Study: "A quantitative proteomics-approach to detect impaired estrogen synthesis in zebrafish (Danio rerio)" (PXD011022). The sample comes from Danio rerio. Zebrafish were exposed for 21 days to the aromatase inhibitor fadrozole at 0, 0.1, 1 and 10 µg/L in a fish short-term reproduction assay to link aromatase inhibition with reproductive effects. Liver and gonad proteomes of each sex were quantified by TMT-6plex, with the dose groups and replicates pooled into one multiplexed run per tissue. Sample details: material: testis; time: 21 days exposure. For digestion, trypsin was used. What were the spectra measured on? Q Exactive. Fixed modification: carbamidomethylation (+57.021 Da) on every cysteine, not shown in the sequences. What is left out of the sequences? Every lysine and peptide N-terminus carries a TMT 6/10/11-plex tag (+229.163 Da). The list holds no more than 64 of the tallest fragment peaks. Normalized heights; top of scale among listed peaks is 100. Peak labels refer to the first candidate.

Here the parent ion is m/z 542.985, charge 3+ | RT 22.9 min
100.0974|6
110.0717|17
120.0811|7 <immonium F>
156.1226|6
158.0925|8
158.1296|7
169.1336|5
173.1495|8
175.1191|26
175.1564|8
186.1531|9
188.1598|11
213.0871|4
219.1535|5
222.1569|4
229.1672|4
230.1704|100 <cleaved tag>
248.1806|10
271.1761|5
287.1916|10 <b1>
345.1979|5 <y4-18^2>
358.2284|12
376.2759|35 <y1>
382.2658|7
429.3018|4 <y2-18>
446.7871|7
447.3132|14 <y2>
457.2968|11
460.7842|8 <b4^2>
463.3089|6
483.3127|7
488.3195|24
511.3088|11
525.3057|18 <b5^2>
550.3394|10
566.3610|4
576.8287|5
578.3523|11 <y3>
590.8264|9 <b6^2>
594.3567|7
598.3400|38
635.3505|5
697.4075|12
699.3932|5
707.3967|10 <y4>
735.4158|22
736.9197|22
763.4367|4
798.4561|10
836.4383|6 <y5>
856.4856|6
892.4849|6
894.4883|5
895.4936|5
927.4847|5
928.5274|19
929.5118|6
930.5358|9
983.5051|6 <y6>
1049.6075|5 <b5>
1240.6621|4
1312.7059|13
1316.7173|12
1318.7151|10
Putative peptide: GKFEEMAK - 99%
Modified residues: only the fixed ones
Monoisotopic mass: 1625.9419 Da
Explained intensity: 35%
Protein: High mobility group protein B2 (hmgb2a, A0A8M1N808)
Probably mixed in: GPVDVTLR [z=2] - y1 175.1191, b3 483.3127, y4 488.3195, b4 598.3400, b5 697.4075, b6 798.4561